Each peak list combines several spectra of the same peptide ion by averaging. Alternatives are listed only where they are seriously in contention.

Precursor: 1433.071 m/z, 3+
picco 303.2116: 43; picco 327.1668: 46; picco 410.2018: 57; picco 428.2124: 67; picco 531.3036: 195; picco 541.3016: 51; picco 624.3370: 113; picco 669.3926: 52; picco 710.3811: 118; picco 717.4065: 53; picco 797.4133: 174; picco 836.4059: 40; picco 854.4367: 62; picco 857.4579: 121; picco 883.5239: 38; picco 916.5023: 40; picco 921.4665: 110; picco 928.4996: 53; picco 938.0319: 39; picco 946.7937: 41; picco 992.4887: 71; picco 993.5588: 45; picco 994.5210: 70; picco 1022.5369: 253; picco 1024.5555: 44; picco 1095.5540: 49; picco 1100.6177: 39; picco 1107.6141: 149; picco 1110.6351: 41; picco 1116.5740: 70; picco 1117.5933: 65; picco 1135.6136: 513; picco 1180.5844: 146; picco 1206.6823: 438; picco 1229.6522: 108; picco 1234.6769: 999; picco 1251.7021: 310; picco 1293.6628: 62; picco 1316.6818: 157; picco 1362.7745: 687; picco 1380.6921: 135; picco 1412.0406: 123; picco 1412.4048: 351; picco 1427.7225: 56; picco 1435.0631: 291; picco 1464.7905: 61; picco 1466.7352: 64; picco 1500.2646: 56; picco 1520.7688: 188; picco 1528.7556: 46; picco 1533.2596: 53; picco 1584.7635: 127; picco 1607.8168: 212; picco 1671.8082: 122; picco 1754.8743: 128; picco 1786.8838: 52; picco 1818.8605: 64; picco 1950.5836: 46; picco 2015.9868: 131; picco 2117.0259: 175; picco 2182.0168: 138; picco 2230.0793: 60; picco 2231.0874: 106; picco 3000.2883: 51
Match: Q[Gln->pyro-Glu]VTLRESGPALVKPTQTLTLTC[Carbamidomethyl]TFSGFSLSTAGM[Oxidation]SVGWIR (confidence 90%)
Modifications: cyclisation to pyroglutamate on Q1, carbamidomethylation on C22 and oxidation on M34
Molecular formula: C190H306N50O59S2
Calculated mass: 4296.1923 Da
Bonds covered: 17 of 39
Order taken from the database: Q1-E6, P9-A10, P14-T23, G26-F27, S30-T31, G33-M34, S35-V36, G37-R40
Peaks accounted for: 531.3036: y4, 717.4065: y6, 921.4665: y8, 992.4887: y9, 1180.5844: y11, 1293.6628: y12, 1380.6921: y13, 1584.7635: y15, 1671.8082: y16, 836.4059: y16++, 1818.8605: y17, 710.3811: b6, 797.4133: b7, 854.4367: b8, 1022.5369: b10, 1135.6136: b11, 1234.6769: b12, 1362.7745: b13, 857.4579: y8-CH4SO, 928.4996: y9-CH4SO, 1116.5740: y11-CH4SO, 1229.6522: y12-CH4SO, 1316.6818: y13-CH4SO, 1520.7688: y15-CH4SO, 1607.8168: y16-CH4SO, 1754.8743: y17-CH4SO, 2015.9868: y19-CH4SO, 2117.0259: y20-CH4SO, 2230.0793: y21-CH4SO, 1117.5933: b11-H2O, 993.5588: b19-H2O++, 1100.6177: b21-H2O++, 994.5210: a10, 1107.6141: a11, 1206.6823: a12, 327.1668: internal PTQ, 428.2124: internal PTQT, 541.3016: internal PTQTL, 2231.0874: y21-CH4SO iso1

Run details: Spectra were acquired by HCD fragmentation.